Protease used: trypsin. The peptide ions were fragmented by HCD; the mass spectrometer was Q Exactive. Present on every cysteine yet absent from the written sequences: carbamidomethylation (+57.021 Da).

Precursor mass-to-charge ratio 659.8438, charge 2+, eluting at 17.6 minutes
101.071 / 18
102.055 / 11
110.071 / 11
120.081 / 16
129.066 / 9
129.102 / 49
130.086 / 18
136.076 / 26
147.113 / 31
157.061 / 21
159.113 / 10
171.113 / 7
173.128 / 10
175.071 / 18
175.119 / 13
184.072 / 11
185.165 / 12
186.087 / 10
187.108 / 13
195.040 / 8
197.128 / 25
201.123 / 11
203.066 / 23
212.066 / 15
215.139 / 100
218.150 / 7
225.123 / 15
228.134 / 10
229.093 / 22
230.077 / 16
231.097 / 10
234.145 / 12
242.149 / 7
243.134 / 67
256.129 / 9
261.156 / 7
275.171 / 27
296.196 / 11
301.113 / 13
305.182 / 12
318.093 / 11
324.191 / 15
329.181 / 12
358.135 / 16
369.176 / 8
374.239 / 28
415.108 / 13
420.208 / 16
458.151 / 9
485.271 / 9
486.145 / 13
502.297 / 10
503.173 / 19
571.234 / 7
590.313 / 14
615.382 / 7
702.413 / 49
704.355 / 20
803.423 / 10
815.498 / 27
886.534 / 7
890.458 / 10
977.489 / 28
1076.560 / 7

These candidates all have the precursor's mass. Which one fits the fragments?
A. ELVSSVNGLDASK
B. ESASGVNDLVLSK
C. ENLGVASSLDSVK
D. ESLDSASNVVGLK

ELVSSVNGLDASK (A).

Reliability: 0.90
Assigned peaks: 215.139 is a2; 243.134 is b2; 129.102 is y1-H2O; 147.113 is y1; 977.489 is y10; 704.355 is y7; 130.086 is y1-NH3; 420.208 is y4; 225.123 is b2-H2O; 324.191 is b3-H2O; 590.313 is y6; 305.182 is y3; 234.145 is y2; 102.055 is a1; 890.458 is y9; 803.423 is y8; 1076.560 is y11